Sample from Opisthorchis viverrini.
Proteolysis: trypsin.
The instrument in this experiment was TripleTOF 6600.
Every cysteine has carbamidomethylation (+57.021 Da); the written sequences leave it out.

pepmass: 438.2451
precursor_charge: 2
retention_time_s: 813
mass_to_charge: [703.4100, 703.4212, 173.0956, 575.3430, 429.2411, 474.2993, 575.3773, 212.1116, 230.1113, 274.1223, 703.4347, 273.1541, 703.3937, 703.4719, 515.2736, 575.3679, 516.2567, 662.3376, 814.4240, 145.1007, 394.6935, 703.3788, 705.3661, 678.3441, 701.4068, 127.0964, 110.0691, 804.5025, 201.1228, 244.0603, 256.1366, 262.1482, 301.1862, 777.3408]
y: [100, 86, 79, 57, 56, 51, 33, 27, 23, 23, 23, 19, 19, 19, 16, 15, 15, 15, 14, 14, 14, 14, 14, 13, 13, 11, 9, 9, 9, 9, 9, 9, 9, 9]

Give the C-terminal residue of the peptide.
It is arginine (R).

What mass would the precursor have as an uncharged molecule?
Taking the proton mass 1.00728 off the m/z and then multiplying by 2 gives 874.476 Da.

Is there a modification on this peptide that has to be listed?
None.

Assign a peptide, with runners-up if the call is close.
1. ATGATIVSR - 0.90

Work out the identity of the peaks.
262.15 y(2), 474.30 y(4), 575.34 y(5), 703.41 y(7), 230.11 b(3), 515.27 b(6), 429.24 parent-H2O^2